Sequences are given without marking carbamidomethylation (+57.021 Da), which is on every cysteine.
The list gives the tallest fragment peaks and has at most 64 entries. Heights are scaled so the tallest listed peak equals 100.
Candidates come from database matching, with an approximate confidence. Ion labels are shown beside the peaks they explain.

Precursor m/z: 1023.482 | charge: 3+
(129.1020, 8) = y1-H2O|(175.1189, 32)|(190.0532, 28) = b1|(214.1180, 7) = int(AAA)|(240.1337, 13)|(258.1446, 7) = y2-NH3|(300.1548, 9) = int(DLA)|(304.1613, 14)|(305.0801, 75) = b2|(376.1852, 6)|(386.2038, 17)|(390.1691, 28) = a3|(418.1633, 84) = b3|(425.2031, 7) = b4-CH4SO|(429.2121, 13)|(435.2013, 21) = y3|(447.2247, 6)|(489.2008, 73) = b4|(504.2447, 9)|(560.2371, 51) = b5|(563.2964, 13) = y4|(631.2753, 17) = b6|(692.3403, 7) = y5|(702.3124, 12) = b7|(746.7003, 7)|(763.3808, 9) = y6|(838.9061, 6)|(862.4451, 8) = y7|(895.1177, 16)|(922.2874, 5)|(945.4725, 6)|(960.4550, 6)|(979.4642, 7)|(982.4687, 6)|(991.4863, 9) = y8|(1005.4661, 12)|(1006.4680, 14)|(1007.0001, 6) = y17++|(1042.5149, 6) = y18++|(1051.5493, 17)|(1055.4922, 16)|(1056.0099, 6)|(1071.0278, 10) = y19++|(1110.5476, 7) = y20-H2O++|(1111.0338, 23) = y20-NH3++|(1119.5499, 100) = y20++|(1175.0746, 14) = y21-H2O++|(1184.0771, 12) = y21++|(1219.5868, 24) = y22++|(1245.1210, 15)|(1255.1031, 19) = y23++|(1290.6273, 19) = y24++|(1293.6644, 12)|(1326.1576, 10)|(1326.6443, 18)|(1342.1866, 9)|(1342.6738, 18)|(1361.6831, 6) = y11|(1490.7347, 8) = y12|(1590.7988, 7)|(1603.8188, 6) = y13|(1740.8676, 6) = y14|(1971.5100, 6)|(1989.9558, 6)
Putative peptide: [+42.0106]-M[+15.9949]DLAAAAEPGAGSQHLEVRDEVAEKCQK 99%
Mods: acetylation on the N-terminus and oxidation on M1
Calculated mass: 3067.4339 Da
Matched intensity: 69%
Taxon: Homo sapiens
Residues whose order the peaks leave open: G12-Q14, V18-D20, C26-K28

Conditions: Taxonomy: Homo sapiens. Sample details: clinical group: histologically normal; time: fetal; material: ovary; extract: basic reversed-phase peptide fractionation; method: basic reversed-phase fractionation, LTQ Orbitrap Elite; fraction: 01. Peptides were generated by digestion with trypsin. Fragmentation was carried out by HCD.